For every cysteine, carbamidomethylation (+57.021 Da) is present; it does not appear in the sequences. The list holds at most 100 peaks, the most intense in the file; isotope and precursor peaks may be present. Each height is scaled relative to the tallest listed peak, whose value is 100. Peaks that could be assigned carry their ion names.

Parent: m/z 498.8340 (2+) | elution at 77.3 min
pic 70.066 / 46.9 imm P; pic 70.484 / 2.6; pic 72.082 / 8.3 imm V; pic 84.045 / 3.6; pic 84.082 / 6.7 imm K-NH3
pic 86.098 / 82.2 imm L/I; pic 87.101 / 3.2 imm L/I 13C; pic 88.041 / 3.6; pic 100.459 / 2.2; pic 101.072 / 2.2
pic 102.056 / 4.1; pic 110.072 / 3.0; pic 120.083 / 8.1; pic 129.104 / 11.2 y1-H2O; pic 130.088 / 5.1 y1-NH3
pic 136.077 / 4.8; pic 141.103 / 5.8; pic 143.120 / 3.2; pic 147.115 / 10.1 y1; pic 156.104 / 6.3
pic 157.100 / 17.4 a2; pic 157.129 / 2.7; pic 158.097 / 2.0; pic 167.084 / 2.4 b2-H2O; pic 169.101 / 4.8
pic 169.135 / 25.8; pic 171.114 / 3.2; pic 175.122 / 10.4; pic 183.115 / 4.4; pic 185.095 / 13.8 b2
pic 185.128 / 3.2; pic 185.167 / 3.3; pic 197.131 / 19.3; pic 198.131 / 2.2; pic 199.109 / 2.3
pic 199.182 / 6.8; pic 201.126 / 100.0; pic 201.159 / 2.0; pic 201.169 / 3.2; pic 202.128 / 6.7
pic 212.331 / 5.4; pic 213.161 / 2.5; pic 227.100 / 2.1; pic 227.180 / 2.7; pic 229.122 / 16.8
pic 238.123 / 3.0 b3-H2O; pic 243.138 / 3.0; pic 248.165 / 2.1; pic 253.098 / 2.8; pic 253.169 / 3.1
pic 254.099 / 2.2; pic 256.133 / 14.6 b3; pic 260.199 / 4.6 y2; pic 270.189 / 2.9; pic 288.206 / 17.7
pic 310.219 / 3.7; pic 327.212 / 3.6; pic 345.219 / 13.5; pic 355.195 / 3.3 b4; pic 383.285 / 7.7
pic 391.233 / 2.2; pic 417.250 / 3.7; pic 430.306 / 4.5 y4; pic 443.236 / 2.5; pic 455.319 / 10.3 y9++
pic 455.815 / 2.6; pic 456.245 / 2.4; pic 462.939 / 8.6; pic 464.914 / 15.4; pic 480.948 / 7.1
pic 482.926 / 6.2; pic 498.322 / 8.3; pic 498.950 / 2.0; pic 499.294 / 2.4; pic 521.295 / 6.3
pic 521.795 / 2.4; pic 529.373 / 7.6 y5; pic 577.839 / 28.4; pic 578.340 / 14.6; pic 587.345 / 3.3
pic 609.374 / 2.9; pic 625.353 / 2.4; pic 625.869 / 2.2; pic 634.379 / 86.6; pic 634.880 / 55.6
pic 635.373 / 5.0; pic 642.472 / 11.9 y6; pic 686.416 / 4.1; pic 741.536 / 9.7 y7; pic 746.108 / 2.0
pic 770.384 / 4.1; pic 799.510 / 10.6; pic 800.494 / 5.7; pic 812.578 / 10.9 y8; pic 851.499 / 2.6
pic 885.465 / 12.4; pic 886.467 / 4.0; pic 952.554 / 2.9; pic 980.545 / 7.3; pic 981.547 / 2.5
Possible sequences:
1. SPAVIVGLLK | strong
PTMs: none | Theoretical neutral mass: 995.6379 Da | Precursor error: +15.6 ppm | Backbone bonds with an ion: 8 of 9 | Organism: Homo sapiens | Precursor neutral mass: 995.653 Da

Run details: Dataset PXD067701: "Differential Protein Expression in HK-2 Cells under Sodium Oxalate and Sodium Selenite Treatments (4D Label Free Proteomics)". In terms of species, the sample is from Homo sapiens. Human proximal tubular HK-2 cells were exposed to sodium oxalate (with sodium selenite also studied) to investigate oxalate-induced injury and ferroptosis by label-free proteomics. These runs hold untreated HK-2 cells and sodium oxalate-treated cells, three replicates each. Conditions of this sample: strain: HK-2; material: cells; treatment: sodium oxalate. Cleavage enzyme: trypsin. For these measurements the instrument was Q Exactive and fragmentation was done by HCD.